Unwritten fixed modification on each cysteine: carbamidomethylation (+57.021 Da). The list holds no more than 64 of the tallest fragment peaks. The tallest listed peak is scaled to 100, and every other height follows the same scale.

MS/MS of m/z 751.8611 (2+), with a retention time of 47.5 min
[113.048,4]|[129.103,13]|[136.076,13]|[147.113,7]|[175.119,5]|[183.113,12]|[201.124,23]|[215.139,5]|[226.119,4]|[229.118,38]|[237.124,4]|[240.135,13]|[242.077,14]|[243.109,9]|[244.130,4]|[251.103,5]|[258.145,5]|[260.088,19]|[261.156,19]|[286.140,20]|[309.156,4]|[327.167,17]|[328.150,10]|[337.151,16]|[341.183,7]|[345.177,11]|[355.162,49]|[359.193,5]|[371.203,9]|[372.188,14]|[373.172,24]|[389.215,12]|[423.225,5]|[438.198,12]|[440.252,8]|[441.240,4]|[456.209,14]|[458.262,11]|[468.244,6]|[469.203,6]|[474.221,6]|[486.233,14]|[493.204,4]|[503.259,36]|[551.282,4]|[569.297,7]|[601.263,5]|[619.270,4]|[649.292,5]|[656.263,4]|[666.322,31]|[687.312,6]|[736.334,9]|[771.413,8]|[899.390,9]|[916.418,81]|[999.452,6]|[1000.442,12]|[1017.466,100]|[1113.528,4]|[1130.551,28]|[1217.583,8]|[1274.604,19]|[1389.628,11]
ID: LDGSLTYSYNQNK
Confidence in the match: 99%
Next best: none
Modified residues: none | Molecular formula: C65H99N17O24 | Theoretical neutral mass: 1501.7049 Da | Explained intensity: 78% | Measured neutral mass: 1501.708 Da | Order not shown by the fragments: Y7-S8
Annotated peaks:
* 147.113 = y1
* 261.156 = y2
* 389.215 = y3
* 503.259 = y4
* 666.322 = y5
* 916.418 = y7
* 1017.466 = y8
* 1130.551 = y9
* 1217.583 = y10
* 1274.604 = y11
* 1389.628 = y12
* 229.118 = b2
* 286.140 = b3
* 373.172 = b4
* 129.103 = y1-H2O
* 244.130 = y2-NH3
* 371.203 = y3-H2O
* 372.188 = y3-NH3
* 486.233 = y4-NH3
* 649.292 = y5-NH3
* 736.334 = y6-NH3
* 899.390 = y7-NH3
* 999.452 = y8-H2O
* 1000.442 = y8-NH3
* 1113.528 = y9-NH3
* 355.162 = b4-H2O
* 468.244 = b5-H2O
* 569.297 = b6-H2O
* 201.124 = a2
* 258.145 = a3
* 345.177 = a4
* 215.139 = int. LT
* 242.077 = int. DGS-H2O
* 243.109 = int. NQ
* 251.103 = int. YS
* 260.088 = int. DGS
* 359.193 = int. GSLT
* 493.204 = int. SYNQ
* 136.076 = imm(Y)

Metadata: Sample organism: Segatella baroniae B14. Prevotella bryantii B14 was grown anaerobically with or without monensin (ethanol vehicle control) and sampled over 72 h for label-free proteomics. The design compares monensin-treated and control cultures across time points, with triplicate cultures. Protein extraction, SDS-PAGE, in-gel tryptic digest, STAGE tips; nano-LC (C18, 110 min gradient) on Q Exactive HF-X, label-free quantification with MaxQuant. Recorded for this sample: strain: B14; material: cells; medium: M2-B. Protease: trypsin. Peptide fragmentation: HCD.